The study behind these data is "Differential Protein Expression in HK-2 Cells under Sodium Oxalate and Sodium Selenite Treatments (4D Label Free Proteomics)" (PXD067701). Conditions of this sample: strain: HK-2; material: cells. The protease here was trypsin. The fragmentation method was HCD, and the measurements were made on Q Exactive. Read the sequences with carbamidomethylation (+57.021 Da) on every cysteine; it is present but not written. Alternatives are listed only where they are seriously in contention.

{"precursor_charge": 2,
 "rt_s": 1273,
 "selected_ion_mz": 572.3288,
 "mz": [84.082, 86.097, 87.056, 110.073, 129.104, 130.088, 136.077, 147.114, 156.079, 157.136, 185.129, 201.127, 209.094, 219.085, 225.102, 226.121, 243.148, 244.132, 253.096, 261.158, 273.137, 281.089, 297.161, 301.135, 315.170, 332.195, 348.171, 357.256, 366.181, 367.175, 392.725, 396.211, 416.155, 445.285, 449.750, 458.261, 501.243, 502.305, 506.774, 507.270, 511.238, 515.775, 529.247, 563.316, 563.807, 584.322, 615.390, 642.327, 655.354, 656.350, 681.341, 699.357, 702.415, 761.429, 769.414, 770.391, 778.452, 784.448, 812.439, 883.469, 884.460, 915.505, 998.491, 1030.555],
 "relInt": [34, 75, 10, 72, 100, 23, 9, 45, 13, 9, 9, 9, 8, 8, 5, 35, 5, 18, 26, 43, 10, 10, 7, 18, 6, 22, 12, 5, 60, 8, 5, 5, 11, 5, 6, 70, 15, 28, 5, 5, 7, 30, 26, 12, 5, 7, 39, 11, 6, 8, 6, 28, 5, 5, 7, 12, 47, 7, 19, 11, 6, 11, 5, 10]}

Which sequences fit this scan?
LAEQTLNNIK, secure

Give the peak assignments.
Imm-K-NH3 84.082, Imm-L/I 86.097, Imm-N 87.056, y1-H2O 129.104, y1-NH3 130.088, y1 147.114, a2 157.136, b2 185.129, y9-H2O 2+ 506.774, y9-NH3 2+ 507.270, y9 2+ 515.775, p-H2O 2+ 563.316, p-NH3 2+ 563.807, b6 656.350, y6 702.415, b7 770.391, b8 884.460, y9 1030.555

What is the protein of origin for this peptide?
ATP-dependent RNA helicase DDX1 (DDX1, Q92499), residues 298 to 307.

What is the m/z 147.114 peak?
The signal at m/z 147.114 is annotated y1: the last residue (K), charge 1+.

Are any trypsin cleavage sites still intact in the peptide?
Zero missed sites.